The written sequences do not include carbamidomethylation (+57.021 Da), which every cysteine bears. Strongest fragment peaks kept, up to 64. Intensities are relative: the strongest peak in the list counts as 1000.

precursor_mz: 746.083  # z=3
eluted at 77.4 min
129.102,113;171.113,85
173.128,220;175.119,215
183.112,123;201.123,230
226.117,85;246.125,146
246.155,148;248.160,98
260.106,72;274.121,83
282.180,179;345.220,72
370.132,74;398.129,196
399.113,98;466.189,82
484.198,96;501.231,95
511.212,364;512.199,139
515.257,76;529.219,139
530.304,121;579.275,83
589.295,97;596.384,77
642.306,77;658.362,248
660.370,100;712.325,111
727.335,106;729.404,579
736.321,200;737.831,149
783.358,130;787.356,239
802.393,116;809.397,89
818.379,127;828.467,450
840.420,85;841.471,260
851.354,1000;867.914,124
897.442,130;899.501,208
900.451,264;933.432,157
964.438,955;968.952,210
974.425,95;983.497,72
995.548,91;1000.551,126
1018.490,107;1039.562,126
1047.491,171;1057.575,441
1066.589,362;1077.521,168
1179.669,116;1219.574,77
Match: KPSAVIGTSPGAIGTAVAQQNLR 0.99
Molecular formula: C96H166N30O31; Backbone bonds with an ion: 11 of 22
Peak labels:
129.102,113 ?;171.113,85 ?
173.128,220 ?;175.119,215 y(1)
183.112,123 ?;201.123,230 ?
226.117,85 int PGA;246.125,146 ?
246.155,148 ?;248.160,98 ?
260.106,72 ?;274.121,83 ?
282.180,179 ?;345.220,72 ?
370.132,74 ?;398.129,196 ?
399.113,98 ?;466.189,82 ?
484.198,96 ?;501.231,95 ?
511.212,364 ?;512.199,139 ?
515.257,76 ?;529.219,139 ?
530.304,121 y(4);579.275,83 ?
589.295,97 ?;596.384,77 ?
642.306,77 ?;658.362,248 y(5)
660.370,100 b(15)-H2O++;712.325,111 ?
727.335,106 ?;729.404,579 y(6)
736.321,200 ?;737.831,149 ?
783.358,130 ?;787.356,239 ?
802.393,116 ?;809.397,89 ?
818.379,127 ?;828.467,450 y(7)
840.420,85 ?;841.471,260 b(9)
851.354,1000 ?;867.914,124 ?
897.442,130 ?;899.501,208 y(8)
900.451,264 ?;933.432,157 ?
964.438,955 ?;968.952,210 ?
974.425,95 ?;983.497,72 ?
995.548,91 b(11);1000.551,126 y(9)
1018.490,107 ?;1039.562,126 y(10)-H2O
1047.491,171 ?;1057.575,441 y(10)
1066.589,362 b(12);1077.521,168 ?
1179.669,116 b(13);1219.574,77 ?
Another precursor seems to contribute: RGEATPDLGPDNDLASTSDFR [z=3] - b(5) 515.257, y(6) 712.325, b(7) 727.335, y(7) 783.358, b(8) 840.420, b(9) 897.442

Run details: Proteins were proteolysed with trypsin. Data were collected with HCD fragmentation on Orbitrap Exploris 480.